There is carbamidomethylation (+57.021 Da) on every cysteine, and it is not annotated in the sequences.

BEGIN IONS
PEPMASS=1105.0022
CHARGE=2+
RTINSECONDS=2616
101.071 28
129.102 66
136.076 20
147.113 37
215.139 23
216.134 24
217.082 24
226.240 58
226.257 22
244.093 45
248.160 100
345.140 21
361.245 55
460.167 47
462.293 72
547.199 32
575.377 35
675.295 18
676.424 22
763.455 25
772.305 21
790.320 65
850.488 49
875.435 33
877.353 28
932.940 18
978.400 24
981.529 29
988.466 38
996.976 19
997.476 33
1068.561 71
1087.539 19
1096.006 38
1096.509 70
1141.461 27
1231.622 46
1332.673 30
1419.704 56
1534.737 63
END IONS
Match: TDQDSKDSTYSMSSTLTLTK, probable
Modified residues: none
Theoretical neutral mass: 2208.0104 Da
Precursor error: -9.3 ppm
Measured neutral mass: 2207.990 Da
Specificity: one end was not made by the enzyme
Residues whose order the peaks leave open: T1-D2
Fragment annotation:
248.160: y2+
462.293: y4+
1068.561: y10+
1096.509: precursor-NH3++
129.102: y1-H2O+
790.320: b7+
1534.737: y14+
1419.704: y13+
361.245: y3+
850.488: y8+
460.167: b4+
1231.622: y11+
244.093: internal DQ
988.466: y18-NH3++
1096.006: precursor-H2O++
147.113: y1+
575.377: y5+
997.476: y18++ iso1
875.435: y16++
547.199: b5+
1332.673: y12+
981.529: y9+
101.071: imm(Q)
877.353: b8+
1141.461: b10+
763.455: y7+
978.400: b9+
216.134: internal SK
217.082: b2+
215.139: internal TL
676.424: y6+
345.140: b3+
772.305: b7-H2O+
136.076: imm(Y)
996.976: y18++
675.295: b6+
932.940: y17++

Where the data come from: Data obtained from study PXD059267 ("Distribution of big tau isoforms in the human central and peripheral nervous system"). Material from Homo sapiens was analysed. Cleaved with trypsin. MS2 spectra: HCD, acquired on Orbitrap Exploris 480.